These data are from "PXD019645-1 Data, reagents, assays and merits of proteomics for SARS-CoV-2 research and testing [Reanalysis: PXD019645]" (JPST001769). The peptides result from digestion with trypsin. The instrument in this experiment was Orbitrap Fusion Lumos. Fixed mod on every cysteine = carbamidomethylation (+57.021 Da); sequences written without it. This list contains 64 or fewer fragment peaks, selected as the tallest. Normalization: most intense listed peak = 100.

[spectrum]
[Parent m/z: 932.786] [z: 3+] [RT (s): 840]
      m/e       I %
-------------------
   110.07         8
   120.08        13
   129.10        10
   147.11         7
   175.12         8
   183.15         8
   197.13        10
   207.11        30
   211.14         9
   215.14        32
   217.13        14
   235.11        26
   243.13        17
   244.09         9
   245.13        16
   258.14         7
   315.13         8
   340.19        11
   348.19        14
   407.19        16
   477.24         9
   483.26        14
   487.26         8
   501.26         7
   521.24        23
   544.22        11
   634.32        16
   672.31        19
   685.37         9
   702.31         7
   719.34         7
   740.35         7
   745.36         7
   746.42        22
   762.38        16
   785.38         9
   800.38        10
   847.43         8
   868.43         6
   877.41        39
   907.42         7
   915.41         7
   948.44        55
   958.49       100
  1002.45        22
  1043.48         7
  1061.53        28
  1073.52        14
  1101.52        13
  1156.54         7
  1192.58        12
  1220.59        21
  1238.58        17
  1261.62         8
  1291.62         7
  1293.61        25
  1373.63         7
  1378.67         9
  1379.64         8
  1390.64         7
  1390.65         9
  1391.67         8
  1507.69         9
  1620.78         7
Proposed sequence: SFLENQKPTSEEITMIADQLNMEK - 0.99
Modified residues: none | Chemical formula: C119H194N30O43S2 | Intensity explained: 51% | Cleavages seen: 17 of 23 | Residues whose order the peaks leave open: S1-F2, N5-Q6, P8-E11, M22-E23
Identified fragments:
- Imm-F, 120.08
- y1-H2O, 129.10
- y1, 147.11
- internal IT-H2O, 197.13
- a2, 207.11
- internal IT, 215.14
- b2, 235.11
- internal LE, 243.13
- internal EN, 244.09
- y2-H2O, 258.14
- internal ADQ, 315.13
- b3, 348.19
- y3, 407.19
- b4, 477.24
- y4, 521.24
- internal PTSEE, 544.22
- y5, 634.32
- b6-NH3, 702.31
- b6, 719.34
- y6-NH3, 745.36
- y6, 762.38
- b7, 847.43
- y7, 877.41
- y8, 948.44
- y9, 1061.53
- y10, 1192.58
- b11, 1261.62
- y11, 1293.61
- b12-NH3, 1373.63
- b12, 1390.65